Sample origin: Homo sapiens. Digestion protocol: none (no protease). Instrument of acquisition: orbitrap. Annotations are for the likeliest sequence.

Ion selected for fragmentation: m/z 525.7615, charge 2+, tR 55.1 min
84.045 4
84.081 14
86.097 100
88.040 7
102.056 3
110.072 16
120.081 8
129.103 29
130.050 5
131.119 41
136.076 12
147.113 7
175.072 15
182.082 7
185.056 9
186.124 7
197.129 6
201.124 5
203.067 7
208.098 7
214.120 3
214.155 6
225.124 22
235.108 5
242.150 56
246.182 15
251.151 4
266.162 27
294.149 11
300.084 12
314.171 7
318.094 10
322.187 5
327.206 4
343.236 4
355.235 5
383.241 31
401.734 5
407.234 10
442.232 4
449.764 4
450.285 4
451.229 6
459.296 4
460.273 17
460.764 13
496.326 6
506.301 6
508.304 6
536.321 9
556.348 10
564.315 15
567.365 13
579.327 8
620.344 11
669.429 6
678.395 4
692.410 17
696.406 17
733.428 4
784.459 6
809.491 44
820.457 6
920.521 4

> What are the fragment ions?
86.10 = immonium L/I; 129.10 = y1-H2O; 175.07 = a2; 84.08 = immonium K-NH3; 300.08 = b3-H2O; 294.15 = y2; 620.34 = y5; 407.23 = y3; 556.35 = y5-CH4SO; 318.09 = b3; 185.06 = b2-H2O; 203.07 = b2; 88.04 = a1; 147.11 = y1; 784.46 = y7-CH4SO; 669.43 = y6-CH4SO; 506.30 = y4; 733.43 = y6; 327.21 = internal LNV; 343.24 = y3-CH4SO; 442.23 = internal DLNV

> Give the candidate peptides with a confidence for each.
DSDLNVLM(ox)K
Confidence in the match: secure
Competing matches: none found
Probable second peptide in the scan: LQLEAIHKV [z=2] - 242.15 = b2; 246.18 = y2; 355.24 = b3; 383.24 = y3; 496.33 = y4; 567.37 = y5; 696.41 = y6; 809.49 = y7